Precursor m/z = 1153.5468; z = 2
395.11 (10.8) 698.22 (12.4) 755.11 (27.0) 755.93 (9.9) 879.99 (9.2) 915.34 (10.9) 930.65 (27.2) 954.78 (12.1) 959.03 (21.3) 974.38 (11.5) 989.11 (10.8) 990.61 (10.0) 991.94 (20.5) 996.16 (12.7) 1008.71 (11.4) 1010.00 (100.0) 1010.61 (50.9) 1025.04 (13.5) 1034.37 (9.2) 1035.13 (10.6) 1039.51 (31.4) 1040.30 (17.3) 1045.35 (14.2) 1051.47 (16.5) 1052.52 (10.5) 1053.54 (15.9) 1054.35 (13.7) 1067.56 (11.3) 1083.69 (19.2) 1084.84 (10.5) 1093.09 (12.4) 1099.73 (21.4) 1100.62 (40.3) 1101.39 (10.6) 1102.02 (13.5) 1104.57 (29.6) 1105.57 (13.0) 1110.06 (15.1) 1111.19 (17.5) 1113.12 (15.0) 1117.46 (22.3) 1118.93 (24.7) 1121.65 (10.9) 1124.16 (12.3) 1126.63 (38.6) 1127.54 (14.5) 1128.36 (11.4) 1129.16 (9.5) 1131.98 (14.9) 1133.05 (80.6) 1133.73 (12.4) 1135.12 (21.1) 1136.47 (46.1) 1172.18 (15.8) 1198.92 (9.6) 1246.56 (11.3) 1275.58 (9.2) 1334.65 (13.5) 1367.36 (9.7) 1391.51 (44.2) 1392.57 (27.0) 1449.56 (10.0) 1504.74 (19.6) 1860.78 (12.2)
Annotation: 395.11 y3, 698.22 y6, 1053.54 y9, 1334.65 y12, 1391.51 y13, 1504.74 y14, 930.65 y17^2, 915.34 b8, 1051.47 b10-H2O, 1052.52 b10-H2O M+1, 1392.57 y13 M+1
Call: (+57.02)-SNTSPEELGPLANQLTSDYGR
Probability correct: 0.30
Measured neutral mass: 2305.079 Da

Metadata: Digested with trypsin. Frag. method: CID. Fragments were measured at unit resolution, so match them within 0.5 m/z.